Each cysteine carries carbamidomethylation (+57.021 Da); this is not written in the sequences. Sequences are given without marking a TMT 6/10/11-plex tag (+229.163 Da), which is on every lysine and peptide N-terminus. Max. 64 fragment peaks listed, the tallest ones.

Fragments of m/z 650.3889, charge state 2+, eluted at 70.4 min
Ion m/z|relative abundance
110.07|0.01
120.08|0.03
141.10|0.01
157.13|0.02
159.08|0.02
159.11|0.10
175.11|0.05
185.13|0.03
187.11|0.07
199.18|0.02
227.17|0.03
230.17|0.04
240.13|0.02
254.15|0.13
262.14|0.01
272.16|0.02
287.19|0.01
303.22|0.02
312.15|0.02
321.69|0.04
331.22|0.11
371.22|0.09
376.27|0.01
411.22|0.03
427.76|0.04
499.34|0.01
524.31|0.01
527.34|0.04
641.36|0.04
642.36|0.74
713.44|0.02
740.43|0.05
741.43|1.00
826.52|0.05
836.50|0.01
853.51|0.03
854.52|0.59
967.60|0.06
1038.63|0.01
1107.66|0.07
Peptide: TPVDVILASVG, 0.99
Modified residues: only the fixed ones
Precursor error: -1.2 ppm
Bond coverage: 8 of 10
Protein's organism: Homo sapiens
Matched peaks: y2 175.11, y3 262.14, b1 331.22, b3 527.34, b4 642.36, b5 741.43, b6 854.52, b7 967.60, b8 1038.63, b6-H2O 836.50, b9-H2O 1107.66, a1 303.22, a3 499.34, a5 713.44, a6 826.52, int LA-CO 157.13, int AS 159.08, int SV-CO 159.11, int LA 185.13, int SV 187.11, int IL-CO 199.18, int IL 227.17, int LAS-H2O 254.15, int LAS 272.16, int PVD 312.15, int PVDV 411.22, int PVDVI 524.31, cleaved tag 230.17

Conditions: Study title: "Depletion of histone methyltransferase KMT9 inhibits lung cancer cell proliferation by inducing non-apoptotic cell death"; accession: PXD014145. The sample was prepared from Homo sapiens. Digestion: trypsin. Mass spectrometer Q Exactive, fragmentation HCD.